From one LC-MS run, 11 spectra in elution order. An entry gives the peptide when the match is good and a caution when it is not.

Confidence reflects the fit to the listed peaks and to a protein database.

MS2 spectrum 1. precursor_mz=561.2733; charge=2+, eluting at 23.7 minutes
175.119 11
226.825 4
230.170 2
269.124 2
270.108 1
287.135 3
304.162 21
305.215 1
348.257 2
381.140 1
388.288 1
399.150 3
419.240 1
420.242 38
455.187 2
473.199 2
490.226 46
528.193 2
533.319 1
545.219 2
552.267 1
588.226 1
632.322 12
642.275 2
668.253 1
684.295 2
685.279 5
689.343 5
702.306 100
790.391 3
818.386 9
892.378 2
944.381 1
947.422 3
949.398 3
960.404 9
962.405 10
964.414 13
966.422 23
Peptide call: [TMTpro]-DPDGEER
Confidence in the match: 0.98
Bond coverage: 5 of 6
Marked peaks:
ion	m/z
y1	175.119
y2	304.162
y4	490.226
y6	702.306
b1	420.242
b3	632.322
b4	689.343
b5	818.386
b6	947.422
y2-NH3	287.135
y4-NH3	473.199
y5-NH3	588.226
y6-H2O	684.295
y6-NH3	685.279
a5	790.391
parent-H2O++	552.267
internal PDG	270.108
internal PDGE	399.150
internal PDGEE	528.193
cleaved tag	305.215

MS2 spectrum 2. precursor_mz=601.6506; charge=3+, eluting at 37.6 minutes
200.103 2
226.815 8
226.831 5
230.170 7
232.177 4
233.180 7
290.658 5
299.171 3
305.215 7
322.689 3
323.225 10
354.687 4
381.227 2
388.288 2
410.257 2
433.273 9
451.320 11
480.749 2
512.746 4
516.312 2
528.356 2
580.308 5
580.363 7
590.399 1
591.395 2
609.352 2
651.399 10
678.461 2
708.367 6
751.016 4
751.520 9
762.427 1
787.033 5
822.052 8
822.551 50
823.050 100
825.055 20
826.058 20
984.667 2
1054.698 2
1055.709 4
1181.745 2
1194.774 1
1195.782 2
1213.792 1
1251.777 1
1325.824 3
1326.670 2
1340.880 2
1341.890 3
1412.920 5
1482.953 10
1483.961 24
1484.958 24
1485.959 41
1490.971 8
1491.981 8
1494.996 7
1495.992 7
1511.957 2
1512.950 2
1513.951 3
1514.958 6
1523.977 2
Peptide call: [TMTpro]-QM[Oxidation]QMNAQAEK[TMTpro]
Confidence in the match: 0.90
Bond coverage: 6 of 9
Marked peaks:
ion	m/z
y1	451.320
y2	580.363
y3	651.399
b1	433.273
b2	580.308
b3	708.367
y4-NH3	762.427
y4-H2O++	381.227
b2-CH4SO	516.312
cleaved tag	305.215

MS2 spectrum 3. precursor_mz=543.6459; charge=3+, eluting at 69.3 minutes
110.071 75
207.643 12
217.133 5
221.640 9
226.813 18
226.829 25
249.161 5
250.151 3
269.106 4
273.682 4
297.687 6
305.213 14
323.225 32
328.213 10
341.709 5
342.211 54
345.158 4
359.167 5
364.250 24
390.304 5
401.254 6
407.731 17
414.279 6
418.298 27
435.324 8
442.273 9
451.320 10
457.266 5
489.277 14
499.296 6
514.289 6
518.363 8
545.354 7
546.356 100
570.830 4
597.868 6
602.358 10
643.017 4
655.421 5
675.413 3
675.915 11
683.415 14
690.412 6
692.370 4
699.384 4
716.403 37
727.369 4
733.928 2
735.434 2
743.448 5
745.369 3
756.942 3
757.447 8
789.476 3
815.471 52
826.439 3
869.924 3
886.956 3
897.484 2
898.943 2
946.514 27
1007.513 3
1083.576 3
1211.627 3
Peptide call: [TMTpro]-LQHMVNILNSR
Confidence in the match: 0.95
Bond coverage: 7 of 10
Marked peaks:
ion	m/z
y4	489.277
y5	602.358
y6	716.403
y7	815.471
y8	946.514
y9	1083.576
y10	1211.627
b1	418.298
b2	546.356
b3	683.415
b3++	342.211
b4++	407.731
b5++	457.266
b6++	514.289
b7++	570.830
y3-NH3	359.167
y6-NH3	699.384
a1	390.304
a2	518.363
a3	655.421
internal HM	269.106
internal MVN	345.158
imm(H)	110.071
cleaved tag	305.213

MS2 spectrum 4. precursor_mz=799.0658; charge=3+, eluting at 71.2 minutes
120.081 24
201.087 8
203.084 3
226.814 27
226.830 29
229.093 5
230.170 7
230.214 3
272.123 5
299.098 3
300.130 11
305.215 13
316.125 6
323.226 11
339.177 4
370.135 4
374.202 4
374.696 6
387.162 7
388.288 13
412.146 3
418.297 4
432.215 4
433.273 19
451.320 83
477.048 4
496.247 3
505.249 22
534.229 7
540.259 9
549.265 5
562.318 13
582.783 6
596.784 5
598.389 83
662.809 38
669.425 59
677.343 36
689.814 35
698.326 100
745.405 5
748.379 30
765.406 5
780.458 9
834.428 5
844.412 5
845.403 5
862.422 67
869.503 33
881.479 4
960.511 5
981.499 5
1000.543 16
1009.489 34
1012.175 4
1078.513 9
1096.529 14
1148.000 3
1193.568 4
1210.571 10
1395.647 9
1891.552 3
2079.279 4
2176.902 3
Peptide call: [TMTpro]-QEDANFSNNAMAEAFK[TMTpro]
Confidence in the match: 0.99
Bond coverage: 13 of 15
Marked peaks:
ion	m/z
y1	451.320
y2	598.389
y3	669.425
y5	869.503
y6	1000.543
b1	433.273
b2	562.318
b3	677.343
b4	748.379
b5	862.422
b6	1009.489
b7	1096.529
b8	1210.571
b10	1395.647
y4-H2O	780.458
b5-H2O	844.412
b5-NH3	845.403
b7-H2O	1078.513
a5	834.428
a6	981.499
internal AE	201.087
internal AM	203.084
internal NN	229.093
internal AEA	272.123
internal NNA	300.130
internal SNN	316.125
internal SNNA	387.162
imm(F)	120.081
cleaved tag	305.215

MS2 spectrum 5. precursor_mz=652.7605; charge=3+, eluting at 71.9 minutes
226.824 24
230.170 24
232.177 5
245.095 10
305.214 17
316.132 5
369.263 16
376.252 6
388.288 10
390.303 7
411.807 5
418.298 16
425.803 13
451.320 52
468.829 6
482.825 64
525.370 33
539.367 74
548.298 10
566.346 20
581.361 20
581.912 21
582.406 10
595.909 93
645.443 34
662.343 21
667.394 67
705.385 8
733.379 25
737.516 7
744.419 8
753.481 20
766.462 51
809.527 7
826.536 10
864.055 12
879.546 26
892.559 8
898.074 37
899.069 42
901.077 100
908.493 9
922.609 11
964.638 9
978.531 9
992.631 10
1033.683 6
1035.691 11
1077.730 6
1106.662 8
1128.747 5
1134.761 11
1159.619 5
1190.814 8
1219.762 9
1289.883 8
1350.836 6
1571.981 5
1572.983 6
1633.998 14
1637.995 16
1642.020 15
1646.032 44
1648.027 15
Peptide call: [TMTpro]-K[TMTpro]LNLLVTDK[TMTpro]
Confidence in the match: 0.99
Bond coverage: 8 of 8
Marked peaks:
ion	m/z
y1	451.320
y2	566.346
y3	667.394
y4	766.462
y5	879.546
y6	992.631
y8	1219.762
b1	737.516
b1++	369.263
b2++	425.803
b3	964.638
b3++	482.825
b4	1077.730
b4++	539.367
b5	1190.814
b5++	595.909
b6	1289.883
b6++	645.443
b8++	753.481
cleaved tag	305.214

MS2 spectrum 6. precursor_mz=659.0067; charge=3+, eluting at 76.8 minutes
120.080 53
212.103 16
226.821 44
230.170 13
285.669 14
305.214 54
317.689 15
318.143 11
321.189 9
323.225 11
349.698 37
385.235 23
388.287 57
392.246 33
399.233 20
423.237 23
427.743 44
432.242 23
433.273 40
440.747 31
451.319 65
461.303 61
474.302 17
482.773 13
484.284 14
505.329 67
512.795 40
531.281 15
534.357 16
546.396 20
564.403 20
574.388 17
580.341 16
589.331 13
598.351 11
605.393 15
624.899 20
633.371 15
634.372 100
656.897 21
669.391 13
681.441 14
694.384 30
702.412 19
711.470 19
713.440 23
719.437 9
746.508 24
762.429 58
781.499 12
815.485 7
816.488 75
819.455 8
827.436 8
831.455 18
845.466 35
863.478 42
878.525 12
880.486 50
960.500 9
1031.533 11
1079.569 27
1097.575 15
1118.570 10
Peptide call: [TMTpro]-QFNYSAEELDSVIR
Confidence in the match: 0.90
Bond coverage: 10 of 13
Marked peaks:
ion	m/z
y4	474.302
y5	589.331
y6	702.412
y7	831.455
y8	960.500
y9	1031.533
y10	1118.570
b1	433.273
b2	580.341
b3	694.384
imm(F)	120.080
cleaved tag	305.214
Probably co-isolated: [TMTpro]-SIEQTFSIIK[TMTpro]PNAM[Oxidation]K[TMTpro]/4 at m/z 659.64, with y1 451.319, b2 505.329, y2 598.351, b3 634.372, y3 669.391, b4 762.429, b5 863.478, y5 880.486, b7 1097.575

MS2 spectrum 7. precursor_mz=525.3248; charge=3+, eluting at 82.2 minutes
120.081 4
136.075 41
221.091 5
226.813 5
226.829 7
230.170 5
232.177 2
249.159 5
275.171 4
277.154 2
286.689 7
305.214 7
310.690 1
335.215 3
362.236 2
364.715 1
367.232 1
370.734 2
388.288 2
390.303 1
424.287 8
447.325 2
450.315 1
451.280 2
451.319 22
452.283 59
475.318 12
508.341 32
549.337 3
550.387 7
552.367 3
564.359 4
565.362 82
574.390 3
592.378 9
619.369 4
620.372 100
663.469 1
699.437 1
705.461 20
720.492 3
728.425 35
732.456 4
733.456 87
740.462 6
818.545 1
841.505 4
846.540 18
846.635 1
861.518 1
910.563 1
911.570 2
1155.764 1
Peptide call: [TMTpro]-FPAIIYGGK[TMTpro]
Confidence in the match: 0.99
Bond coverage: 8 of 8
Marked peaks:
ion	m/z
y1	451.319
y2	508.341
y3	565.362
y4	728.425
y4++	364.715
y5	841.505
b1	452.283
b2	549.337
b3	620.372
b4	733.456
b5	846.540
a1	424.287
a3	592.378
a4	705.461
a5	818.545
internal YG	221.091
internal IY-CO	249.159
internal IY	277.154
imm(F)	120.081
imm(Y)	136.075
cleaved tag	305.214

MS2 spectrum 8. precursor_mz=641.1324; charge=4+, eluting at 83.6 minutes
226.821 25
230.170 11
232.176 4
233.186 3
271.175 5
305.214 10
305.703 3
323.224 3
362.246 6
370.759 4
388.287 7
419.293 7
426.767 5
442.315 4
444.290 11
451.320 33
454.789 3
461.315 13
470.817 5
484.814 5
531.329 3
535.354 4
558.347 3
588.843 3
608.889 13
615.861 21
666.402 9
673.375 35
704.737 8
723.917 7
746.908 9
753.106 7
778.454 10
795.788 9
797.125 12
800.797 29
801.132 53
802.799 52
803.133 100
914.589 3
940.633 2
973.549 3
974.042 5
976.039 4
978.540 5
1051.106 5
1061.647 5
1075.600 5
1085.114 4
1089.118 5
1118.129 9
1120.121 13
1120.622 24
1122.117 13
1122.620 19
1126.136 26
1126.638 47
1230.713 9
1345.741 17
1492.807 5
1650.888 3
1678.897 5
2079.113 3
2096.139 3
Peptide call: [TMTpro]-RPPITVFDDFWK[TMTpro]K[TMTpro]
Confidence in the match: 0.99
Bond coverage: 8 of 12
Marked peaks:
ion	m/z
y1	451.320
y2++	442.315
y3++	535.354
y4++	608.889
y5++	666.402
y6++	723.917
y12++	1051.106
b1	461.315
b6++	484.814
b7++	558.347
b8	1230.713
b8++	615.861
b9	1345.741
b9++	673.375
b10	1492.807
b10++	746.908
b11	1678.897
b2-NH3++	271.175
b5-NH3++	426.767
a11	1650.888
cleaved tag	305.214

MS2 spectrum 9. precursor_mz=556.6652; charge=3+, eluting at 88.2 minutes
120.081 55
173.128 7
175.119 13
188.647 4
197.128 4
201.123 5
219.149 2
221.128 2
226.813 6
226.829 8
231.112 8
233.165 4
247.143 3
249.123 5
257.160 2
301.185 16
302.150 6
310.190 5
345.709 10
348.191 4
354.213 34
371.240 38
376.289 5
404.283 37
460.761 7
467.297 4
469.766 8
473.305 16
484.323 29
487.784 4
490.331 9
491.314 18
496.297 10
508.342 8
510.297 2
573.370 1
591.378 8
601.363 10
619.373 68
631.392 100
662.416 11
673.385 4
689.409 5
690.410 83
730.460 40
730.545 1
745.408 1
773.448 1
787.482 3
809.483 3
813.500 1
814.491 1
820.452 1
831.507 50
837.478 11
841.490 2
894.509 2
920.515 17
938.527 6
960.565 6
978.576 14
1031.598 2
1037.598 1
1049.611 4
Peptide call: [TMTpro]-VSQAFTVFLPVR
Confidence in the match: 0.99
Bond coverage: 10 of 11
Marked peaks:
ion	m/z
y1	175.119
y3	371.240
y4	484.323
y5	631.392
y6	730.460
y7	831.507
y8	978.576
y9	1049.611
b1	404.283
b2	491.314
b3	619.373
b4	690.410
b5	837.478
b6	938.527
b7	1037.598
y2-NH3	257.160
y3-NH3	354.213
y4-NH3	467.297
y7-H2O	813.500
y8-H2O	960.565
y9-H2O	1031.598
b2-H2O	473.305
b3-H2O	601.363
b4-NH3	673.385
b5-NH3	820.452
b6-H2O	920.515
a1	376.289
a3	591.378
a4	662.416
a5	809.483
internal TV-CO	173.128
internal PV	197.128
internal TV	201.123
internal VF-CO	219.149
internal FT-CO	221.128
internal FT-H2O	231.112
internal VF	247.143
internal FT	249.123
internal FTV	348.191
imm(F)	120.081

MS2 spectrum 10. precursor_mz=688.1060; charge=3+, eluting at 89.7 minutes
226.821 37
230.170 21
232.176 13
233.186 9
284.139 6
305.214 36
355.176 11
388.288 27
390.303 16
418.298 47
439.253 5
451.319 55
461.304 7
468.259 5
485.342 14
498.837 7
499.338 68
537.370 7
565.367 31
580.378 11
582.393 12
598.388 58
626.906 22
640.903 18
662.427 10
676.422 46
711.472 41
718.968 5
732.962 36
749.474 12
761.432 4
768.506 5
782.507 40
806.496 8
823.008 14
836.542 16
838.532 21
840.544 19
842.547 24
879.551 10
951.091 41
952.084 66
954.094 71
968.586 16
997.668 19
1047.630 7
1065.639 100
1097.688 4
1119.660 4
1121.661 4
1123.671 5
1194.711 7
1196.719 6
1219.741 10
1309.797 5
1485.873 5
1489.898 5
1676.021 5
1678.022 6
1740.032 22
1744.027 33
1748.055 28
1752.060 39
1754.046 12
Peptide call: [TMTpro]-LFK[TMTpro]PWALFK[TMTpro]
Confidence in the match: 0.60
Competing matches: [TMTpro]-LFK[TMTpro]PWAIFK[TMTpro] (confidence 0.35)
These differ only by I and L, which have the same mass.
Marked peaks under the best match:
ion	m/z
y1	451.319
y2	598.388
y3	711.472
y4	782.507
y5	968.586
y6	1065.639
y7++	749.474
y8++	823.008
b1	418.298
b2	565.367
b3	997.668
b3++	499.338
b5++	640.903
b6++	676.422
b7++	732.962
b8++	806.496
y2-H2O	580.378
a1	390.303
a2	537.370
internal PW	284.139
internal PWA	355.176
internal PWAL	468.259
cleaved tag	305.214

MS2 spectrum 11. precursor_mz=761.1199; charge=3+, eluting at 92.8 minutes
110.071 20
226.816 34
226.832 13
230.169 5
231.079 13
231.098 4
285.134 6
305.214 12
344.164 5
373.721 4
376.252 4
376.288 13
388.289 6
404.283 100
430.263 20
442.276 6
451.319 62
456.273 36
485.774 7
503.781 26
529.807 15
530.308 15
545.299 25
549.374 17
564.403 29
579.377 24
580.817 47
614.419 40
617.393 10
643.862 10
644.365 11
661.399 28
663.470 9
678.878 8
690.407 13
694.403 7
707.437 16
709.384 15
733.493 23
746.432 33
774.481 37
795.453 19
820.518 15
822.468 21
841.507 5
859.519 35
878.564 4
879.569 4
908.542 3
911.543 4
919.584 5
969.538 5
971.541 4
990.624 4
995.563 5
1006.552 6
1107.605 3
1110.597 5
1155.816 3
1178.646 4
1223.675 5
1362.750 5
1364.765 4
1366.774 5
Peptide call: [TMTpro]-AGIAEIM[Oxidation]TALAVLQQK[TMTpro]
Confidence in the match: 0.99
Bond coverage: 13 of 15
Marked peaks:
ion	m/z
y1	451.319
y2	579.377
y3	707.437
y4	820.518
y5	919.584
y6	990.624
b1	376.252
b4	617.393
b5	746.432
b6	859.519
b7	1006.552
b8	1107.605
b9	1178.646
b11	1362.750
y3-NH3	690.407
b6-H2O	841.507
cleaved tag	305.214
Probably co-isolated: [TMTpro]-WAVIHFIDSITENK[TMTpro]/3 at m/z 761.10, with b3 661.399, y3 694.403, b4 774.481, y4 795.453, b5 911.543, y6 995.563, y7 1110.597, y8 1223.675

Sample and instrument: The digesting enzyme was trypsin. Spectra from Orbitrap Fusion Lumos.